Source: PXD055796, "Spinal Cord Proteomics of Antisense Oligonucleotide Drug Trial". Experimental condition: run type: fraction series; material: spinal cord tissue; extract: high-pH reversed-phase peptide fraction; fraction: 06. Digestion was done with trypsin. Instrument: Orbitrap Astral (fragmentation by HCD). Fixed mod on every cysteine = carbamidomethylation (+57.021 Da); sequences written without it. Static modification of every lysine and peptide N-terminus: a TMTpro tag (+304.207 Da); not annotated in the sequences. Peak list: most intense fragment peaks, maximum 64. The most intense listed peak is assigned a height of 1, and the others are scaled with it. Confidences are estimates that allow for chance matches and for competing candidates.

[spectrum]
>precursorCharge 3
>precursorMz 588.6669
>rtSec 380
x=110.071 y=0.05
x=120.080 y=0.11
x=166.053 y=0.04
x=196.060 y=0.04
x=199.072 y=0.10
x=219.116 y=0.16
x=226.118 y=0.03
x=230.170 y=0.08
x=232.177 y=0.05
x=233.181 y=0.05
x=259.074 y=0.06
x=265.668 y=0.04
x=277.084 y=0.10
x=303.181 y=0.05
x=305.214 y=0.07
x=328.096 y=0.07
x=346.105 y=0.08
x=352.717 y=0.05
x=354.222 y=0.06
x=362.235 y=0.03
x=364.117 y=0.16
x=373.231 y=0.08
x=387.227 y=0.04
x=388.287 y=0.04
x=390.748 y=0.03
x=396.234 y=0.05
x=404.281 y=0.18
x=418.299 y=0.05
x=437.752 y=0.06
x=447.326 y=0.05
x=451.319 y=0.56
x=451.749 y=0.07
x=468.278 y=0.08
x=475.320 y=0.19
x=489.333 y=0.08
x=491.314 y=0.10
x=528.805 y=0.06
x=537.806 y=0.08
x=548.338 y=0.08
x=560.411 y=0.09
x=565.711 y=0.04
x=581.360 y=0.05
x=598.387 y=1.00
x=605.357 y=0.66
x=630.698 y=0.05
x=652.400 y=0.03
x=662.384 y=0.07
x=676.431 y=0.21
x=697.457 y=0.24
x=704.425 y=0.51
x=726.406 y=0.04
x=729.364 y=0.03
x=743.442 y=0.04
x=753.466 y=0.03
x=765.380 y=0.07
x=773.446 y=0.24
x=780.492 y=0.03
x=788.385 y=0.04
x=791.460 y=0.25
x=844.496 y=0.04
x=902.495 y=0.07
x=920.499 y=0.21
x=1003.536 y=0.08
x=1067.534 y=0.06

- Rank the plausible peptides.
  VSGGVSEM(ox)VFK
Confidence: near certain

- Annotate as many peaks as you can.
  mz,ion
120.08,imm(F)
259.07,internal-EM(ox)-H2O
277.08,internal-EM(ox)
305.21,cleaved tag
346.11,internal-SEM(ox)-H2O
364.12,internal-SEM(ox)
404.28,b1
451.32,y1
491.31,b2
548.34,b3
581.36,y2-NH3
598.39,y2
605.36,b4
676.43,a5
697.46,y3
704.43,b5
773.45,b6-H2O
780.49,y4-CH4SO
791.46,b6
844.50,y4
902.50,b7-H2O
920.50,b7
1003.54,b8-CH4SO
1067.53,b8